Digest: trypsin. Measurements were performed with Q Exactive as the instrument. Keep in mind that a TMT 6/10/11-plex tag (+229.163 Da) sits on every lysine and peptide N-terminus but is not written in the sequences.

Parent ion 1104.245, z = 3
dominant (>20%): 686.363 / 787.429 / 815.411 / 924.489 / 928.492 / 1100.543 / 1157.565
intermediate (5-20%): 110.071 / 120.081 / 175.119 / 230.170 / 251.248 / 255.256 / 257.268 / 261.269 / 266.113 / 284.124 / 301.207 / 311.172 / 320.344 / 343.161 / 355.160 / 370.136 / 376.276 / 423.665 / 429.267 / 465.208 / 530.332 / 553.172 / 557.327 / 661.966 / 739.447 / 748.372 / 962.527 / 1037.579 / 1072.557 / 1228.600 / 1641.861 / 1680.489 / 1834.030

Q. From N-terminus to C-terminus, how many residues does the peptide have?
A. Residue count: 29.

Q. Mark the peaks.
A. 175.119 [y1 +R] | 530.332 [y4 +ELI] | 787.429 [y7 +GAE] | 924.489 [y8 +H] | 1037.579 [y9 +L] | 1641.861 [y15] | 301.207 [b1 +A] | 429.267 [b2 +Q] | 557.327 [b3 +Q] | 686.363 [b4 +E] | 815.411 [b5 +E] | 928.492 [b6 +I] | 1100.543 [b8 +GD] | 1157.565 [b9 +G] | 1228.600 [b10 +A] | 343.161 [internal IGDG] | 110.071 [Imm-H] | 120.081 [Imm-F] | 230.170 [intact tag]

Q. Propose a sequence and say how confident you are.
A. AQQEEIGDGANLTISFAGELLHGAEELIR
Estimated probability: 99%